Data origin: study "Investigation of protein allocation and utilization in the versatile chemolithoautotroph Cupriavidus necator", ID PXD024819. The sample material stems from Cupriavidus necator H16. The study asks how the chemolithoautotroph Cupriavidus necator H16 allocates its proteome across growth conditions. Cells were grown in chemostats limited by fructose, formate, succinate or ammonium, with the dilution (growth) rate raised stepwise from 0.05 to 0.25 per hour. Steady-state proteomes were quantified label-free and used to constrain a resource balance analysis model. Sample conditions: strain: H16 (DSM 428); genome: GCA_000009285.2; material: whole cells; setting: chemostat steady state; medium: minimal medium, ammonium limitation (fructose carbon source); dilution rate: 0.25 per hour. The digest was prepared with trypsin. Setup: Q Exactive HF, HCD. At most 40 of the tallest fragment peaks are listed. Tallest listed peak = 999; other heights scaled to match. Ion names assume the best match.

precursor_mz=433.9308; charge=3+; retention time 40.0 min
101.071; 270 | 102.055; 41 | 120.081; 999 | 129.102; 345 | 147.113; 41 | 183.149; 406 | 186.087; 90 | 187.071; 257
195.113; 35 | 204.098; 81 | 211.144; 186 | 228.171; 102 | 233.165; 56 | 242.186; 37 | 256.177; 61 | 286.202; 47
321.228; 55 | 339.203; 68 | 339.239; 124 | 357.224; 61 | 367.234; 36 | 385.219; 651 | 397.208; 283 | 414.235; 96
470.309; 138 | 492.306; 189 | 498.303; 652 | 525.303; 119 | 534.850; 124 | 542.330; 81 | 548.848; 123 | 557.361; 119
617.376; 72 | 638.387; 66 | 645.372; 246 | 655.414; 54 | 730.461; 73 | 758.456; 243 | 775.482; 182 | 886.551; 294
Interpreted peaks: 204.098 -> y2 +QG; 414.235 -> y4 +PI; 542.330 -> y5 +K; 655.414 -> y6 +L; 256.177 -> b2 +RV; 385.219 -> b3 +E; 498.303 -> b4 +I; 645.372 -> b5 +F; 758.456 -> b6 +L; 886.551 -> b7 +K; 492.306 -> b8++ +P; 548.848 -> b9++ +I; 186.087 -> y2-H2O; 187.071 -> y2-NH3; 397.208 -> y4-NH3; 525.303 -> y5-NH3; 638.387 -> y6-NH3; 120.081 -> b2-NH3++; 357.224 -> a3; 470.309 -> a4; 617.376 -> a5; 730.461 -> a6; 183.149 -> internal PI-CO; 211.144 -> internal PI; 242.186 -> internal LK; 339.203 -> internal PIQ; 339.239 -> internal LKP; 101.071 -> imm Q; 102.055 -> imm E
Interpretation: RVEIFLKPIQG 99%
Elemental formula: C61H102N16O15
Monoisotopic mass: 1298.7711 Da
Explained intensity: 84%
Backbone bonds with an ion: 8 of 10
Protein: OmpA family protein (H16_A2944, Q0K7K1)
Residues: 202-212